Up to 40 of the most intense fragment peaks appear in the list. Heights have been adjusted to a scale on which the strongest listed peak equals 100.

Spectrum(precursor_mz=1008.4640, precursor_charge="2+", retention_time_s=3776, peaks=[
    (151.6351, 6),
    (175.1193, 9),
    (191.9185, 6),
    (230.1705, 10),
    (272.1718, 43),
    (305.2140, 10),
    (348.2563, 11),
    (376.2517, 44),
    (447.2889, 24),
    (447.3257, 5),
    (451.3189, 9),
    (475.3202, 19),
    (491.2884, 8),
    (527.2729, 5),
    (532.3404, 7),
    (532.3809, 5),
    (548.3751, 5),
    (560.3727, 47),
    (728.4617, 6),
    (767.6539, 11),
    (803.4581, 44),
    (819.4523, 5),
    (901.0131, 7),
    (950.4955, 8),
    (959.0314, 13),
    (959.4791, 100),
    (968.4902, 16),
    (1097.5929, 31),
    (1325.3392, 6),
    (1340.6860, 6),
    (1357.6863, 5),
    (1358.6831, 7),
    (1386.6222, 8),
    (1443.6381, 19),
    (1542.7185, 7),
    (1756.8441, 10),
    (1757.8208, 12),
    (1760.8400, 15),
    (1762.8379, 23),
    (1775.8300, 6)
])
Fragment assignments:
175.1193 y1+
272.1718 y2+
305.2140 cleaved tag
348.2563 a1+
376.2517 b1+
447.3257 a2+
475.3202 b2+
527.2729 y4-H3PO4+
532.3404 b3+
803.4581 b6+
959.4791 parent-H3PO4++
1386.6222 y12-H3PO4+
1443.6381 y13-H3PO4+
1542.7185 y14-H3PO4+
Peptide: [+304.2071]-AVGPSSTQAC[+57.0215]QWS[+79.9663]PR
Certainty: high, 98%
Runners-up: none
Molecular formula: C76[13C]7H132N23[15N]2O29PS; Monoisotopic mass: 2014.9257 Da; Matched intensity: 52%; Organism: Mus musculus; Neutral mass: 2014.913 Da

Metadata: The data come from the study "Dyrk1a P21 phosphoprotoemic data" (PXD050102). Sample organism: Mus musculus. The sample: material: whole brain; time: postnatal day 21; extract: phosphopeptide immunoaffinity enrichment. Cleaved with trypsin. Measured on Orbitrap Fusion (HCD).